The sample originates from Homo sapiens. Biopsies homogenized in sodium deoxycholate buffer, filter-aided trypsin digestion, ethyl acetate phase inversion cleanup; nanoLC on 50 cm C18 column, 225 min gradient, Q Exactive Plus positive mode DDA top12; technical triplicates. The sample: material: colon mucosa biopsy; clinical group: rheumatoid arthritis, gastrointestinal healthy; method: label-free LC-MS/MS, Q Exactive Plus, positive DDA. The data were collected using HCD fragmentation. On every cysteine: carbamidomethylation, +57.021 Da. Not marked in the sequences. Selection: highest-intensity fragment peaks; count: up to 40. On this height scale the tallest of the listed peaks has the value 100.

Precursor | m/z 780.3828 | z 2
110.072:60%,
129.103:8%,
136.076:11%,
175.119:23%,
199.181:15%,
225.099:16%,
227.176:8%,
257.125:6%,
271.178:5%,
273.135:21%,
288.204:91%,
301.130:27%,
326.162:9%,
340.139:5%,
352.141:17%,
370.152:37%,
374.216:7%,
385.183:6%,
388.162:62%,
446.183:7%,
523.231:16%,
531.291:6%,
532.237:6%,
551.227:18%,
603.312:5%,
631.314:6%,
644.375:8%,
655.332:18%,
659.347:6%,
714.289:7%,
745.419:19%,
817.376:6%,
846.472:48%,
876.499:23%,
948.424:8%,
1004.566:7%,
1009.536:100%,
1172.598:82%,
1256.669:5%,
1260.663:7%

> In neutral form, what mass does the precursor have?
Neutral mass: 1558.751 Da; formula: (m/z − 1.00728) × 2.

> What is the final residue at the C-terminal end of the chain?
Arginine, R.

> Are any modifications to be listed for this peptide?
No modification to report.

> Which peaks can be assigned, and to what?
175.119	y1 +R
288.204	y2 +L
531.291	y4 +QD
644.375	y5 +I
745.419	y6 +T
846.472	y7 +T
1009.536	y8 +Y
1172.598	y9 +Y
655.332	y10++ +H
388.162	b3 +YSH
551.227	b4 +Y
714.289	b5 +Y
271.178	y2-NH3
370.152	b3-H2O
523.231	a4
225.099	int SH
273.135	int HY-CO
301.130	int HY
110.072	H immonium
136.076	Y immonium

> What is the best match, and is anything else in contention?
1. YSHYYTTIQDLR - 0.99

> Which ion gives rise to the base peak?
The identity of the m/z 1009.536 peak is y8: the last 8 residues (YTTIQDLR), charge 1+.

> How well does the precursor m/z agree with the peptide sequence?
Calculation gives m/z 780.3781, hence an error of +6.0 ppm.